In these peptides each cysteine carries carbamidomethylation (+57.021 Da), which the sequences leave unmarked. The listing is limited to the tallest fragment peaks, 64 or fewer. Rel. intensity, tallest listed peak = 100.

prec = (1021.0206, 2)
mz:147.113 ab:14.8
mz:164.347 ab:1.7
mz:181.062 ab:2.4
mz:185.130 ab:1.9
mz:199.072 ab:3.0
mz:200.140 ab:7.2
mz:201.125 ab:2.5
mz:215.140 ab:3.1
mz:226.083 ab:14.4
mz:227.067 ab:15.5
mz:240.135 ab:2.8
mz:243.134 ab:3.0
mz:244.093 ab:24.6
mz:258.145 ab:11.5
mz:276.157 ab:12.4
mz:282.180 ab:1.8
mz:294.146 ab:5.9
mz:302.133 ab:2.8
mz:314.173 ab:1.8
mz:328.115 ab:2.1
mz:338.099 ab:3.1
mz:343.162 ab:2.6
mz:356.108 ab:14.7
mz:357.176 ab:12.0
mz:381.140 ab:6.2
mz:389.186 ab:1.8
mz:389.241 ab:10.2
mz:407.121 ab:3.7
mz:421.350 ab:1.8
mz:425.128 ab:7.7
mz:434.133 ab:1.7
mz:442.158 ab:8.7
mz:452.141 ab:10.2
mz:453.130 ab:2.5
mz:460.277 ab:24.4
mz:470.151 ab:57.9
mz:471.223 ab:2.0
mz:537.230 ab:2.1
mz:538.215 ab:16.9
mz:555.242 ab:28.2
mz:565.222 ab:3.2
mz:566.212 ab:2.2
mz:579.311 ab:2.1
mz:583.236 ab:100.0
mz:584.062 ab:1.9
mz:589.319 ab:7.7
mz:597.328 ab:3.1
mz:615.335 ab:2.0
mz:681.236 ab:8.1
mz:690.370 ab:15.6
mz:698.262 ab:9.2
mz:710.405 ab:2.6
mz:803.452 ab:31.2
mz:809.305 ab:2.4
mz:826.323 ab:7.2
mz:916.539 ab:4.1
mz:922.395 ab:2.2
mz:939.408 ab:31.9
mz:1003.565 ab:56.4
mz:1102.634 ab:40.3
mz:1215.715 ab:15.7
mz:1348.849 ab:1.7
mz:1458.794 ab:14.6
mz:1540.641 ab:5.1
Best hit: DIQNPEEALDLITEAIEK
ID confidence: likely, 80%
Alternatives: DQINPEEALDLITEAIEK [long shot, 15%]
The order of two neighbouring residues is in doubt.
Marked peaks (first sequence): [(803.452, "y7"), (460.277, "y4"), (690.370, "y6"), (147.113, "y1"), (276.157, "y2"), (357.176, "b3"), (258.145, "y2-H2O"), (389.241, "y3"), (589.319, "y5"), (916.539, "y8"), (302.133, "internal-TEA"), (201.125, "a2"), (471.223, "b4"), (314.173, "internal-EAL")]

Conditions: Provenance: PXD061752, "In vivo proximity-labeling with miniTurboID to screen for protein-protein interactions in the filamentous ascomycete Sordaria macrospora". Sampled organism(s): Sordaria macrospora. Sample conditions: material: mycelium, biotin affinity-enriched proteins; medium: Biomalt maize medium. Peptides were generated by digestion with trypsin. Spectra from Q Exactive HF. Fragment m/z values are singly charged equivalents where a charge could be assigned, and as recorded otherwise.